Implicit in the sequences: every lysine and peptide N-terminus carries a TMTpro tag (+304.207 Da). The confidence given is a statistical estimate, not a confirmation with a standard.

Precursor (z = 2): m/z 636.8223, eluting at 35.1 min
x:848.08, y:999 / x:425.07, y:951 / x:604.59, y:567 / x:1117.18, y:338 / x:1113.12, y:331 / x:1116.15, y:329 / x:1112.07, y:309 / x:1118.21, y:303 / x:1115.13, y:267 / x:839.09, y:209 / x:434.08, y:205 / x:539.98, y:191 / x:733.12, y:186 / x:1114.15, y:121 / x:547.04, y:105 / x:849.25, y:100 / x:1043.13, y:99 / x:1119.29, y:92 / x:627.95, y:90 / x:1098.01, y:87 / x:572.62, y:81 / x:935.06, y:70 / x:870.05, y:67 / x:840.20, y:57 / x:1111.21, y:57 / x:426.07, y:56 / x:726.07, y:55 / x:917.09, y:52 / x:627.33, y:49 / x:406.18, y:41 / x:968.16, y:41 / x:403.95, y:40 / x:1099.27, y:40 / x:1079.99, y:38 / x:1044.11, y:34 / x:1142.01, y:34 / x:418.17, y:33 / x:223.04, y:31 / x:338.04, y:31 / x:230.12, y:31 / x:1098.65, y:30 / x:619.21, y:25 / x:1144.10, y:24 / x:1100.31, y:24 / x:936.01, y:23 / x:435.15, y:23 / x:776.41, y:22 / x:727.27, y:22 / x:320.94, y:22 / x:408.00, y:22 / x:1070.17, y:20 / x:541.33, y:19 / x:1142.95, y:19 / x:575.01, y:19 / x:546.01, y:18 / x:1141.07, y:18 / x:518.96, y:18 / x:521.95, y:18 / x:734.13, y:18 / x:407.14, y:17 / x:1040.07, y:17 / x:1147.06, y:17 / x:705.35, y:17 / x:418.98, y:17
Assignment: EIGEDSYR 99%
Elemental formula: C48[13C]7H86N12[15N]2O20; Theoretical neutral mass: 1271.6318 Da; Error: -1.4 ppm; Matched intensity: 47%; Protein's organism: Bacillus phage
Fragment matches:
x:848.08, y:999, assignment:b5 / x:425.07, y:951, assignment:y3 / x:604.59, y:567, assignment:? / x:1117.18, y:338, assignment:? / x:1113.12, y:331, assignment:? / x:1116.15, y:329, assignment:? / x:1112.07, y:309, assignment:? / x:1118.21, y:303, assignment:? / x:1115.13, y:267, assignment:? / x:839.09, y:209, assignment:y7 / x:434.08, y:205, assignment:b1 / x:539.98, y:191, assignment:y4 / x:733.12, y:186, assignment:b4 / x:1114.15, y:121, assignment:? / x:547.04, y:105, assignment:b2 / x:849.25, y:100, assignment:b5 13C / x:1043.13, y:99, assignment:? / x:1119.29, y:92, assignment:? / x:627.95, y:90, assignment:? / x:1098.01, y:87, assignment:? / x:572.62, y:81, assignment:? / x:935.06, y:70, assignment:b6 / x:870.05, y:67, assignment:? / x:840.20, y:57, assignment:y7 13C / x:1111.21, y:57, assignment:? / x:426.07, y:56, assignment:y3 13C / x:726.07, y:55, assignment:y6 / x:917.09, y:52, assignment:b6-18 / x:627.33, y:49, assignment:? / x:406.18, y:41, assignment:a1 / x:968.16, y:41, assignment:? / x:403.95, y:40, assignment:? / x:1099.27, y:40, assignment:? / x:1079.99, y:38, assignment:? / x:1044.11, y:34, assignment:? / x:1142.01, y:34, assignment:? / x:418.17, y:33, assignment:? / x:223.04, y:31, assignment:? / x:338.04, y:31, assignment:y2 / x:230.12, y:31, assignment:? / x:1098.65, y:30, assignment:? / x:619.21, y:25, assignment:? / x:1144.10, y:24, assignment:? / x:1100.31, y:24, assignment:? / x:936.01, y:23, assignment:b6 13C / x:435.15, y:23, assignment:b1 13C / x:776.41, y:22, assignment:? / x:727.27, y:22, assignment:? / x:320.94, y:22, assignment:y2-17 / x:408.00, y:22, assignment:y3-17 / x:1070.17, y:20, assignment:? / x:541.33, y:19, assignment:? / x:1142.95, y:19, assignment:? / x:575.01, y:19, assignment:? / x:546.01, y:18, assignment:? / x:1141.07, y:18, assignment:? / x:518.96, y:18, assignment:? / x:521.95, y:18, assignment:? / x:734.13, y:18, assignment:b4 13C / x:407.14, y:17, assignment:? / x:1040.07, y:17, assignment:? / x:1147.06, y:17, assignment:? / x:705.35, y:17, assignment:? / x:418.98, y:17, assignment:?

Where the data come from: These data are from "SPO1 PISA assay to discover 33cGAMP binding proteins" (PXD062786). Sampled organism(s): Bacillus phage SPO1. Recorded for this sample: material: phage-infected cell lysate; extract: soluble protein after heat treatment (PISA); multiplexed conditions: buffer control, 3′3′-cGAMP 200 µM, 3′3′-cGG 200 µM; heat gradient 48–58 °C. Protein digestion was performed with trypsin. Instrument used: Orbitrap Eclipse. Fragmentation used: CID. Fragment m/z values are accurate only to about 0.5.